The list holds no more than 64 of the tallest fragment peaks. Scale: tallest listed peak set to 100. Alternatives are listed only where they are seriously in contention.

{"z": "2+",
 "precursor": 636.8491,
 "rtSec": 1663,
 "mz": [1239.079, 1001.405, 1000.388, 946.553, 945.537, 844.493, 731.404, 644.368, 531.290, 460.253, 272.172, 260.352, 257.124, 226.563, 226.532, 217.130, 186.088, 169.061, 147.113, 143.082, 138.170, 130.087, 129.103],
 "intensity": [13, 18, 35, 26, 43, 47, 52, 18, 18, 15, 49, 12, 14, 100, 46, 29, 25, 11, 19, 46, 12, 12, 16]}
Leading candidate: AAGQTLSLANAQK (confidence 0.99)
Modified residues: none
Calculated mass: 1271.6834 Da
Precursor mass error: +0.2 ppm
Share of listed intensity explained: 44%
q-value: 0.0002
Measured neutral mass: 1271.684 Da
Residues the ladder does not order: G3-Q4, N10-Q12
Identified fragments: 129.103 = y1-H2O, 130.087 = y1-NH3, 143.082 = b2, 147.113 = y1, 257.124 = AGQ internal, 460.253 = y4, 531.290 = y5, 644.368 = y6, 731.404 = y7, 844.493 = y8, 945.537 = y9

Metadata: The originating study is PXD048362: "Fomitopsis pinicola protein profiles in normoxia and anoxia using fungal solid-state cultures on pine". Organism(s): Fomitopsis pinicola. Proteolysis: trypsin. Mass spectrometer used: Orbitrap Exploris 480.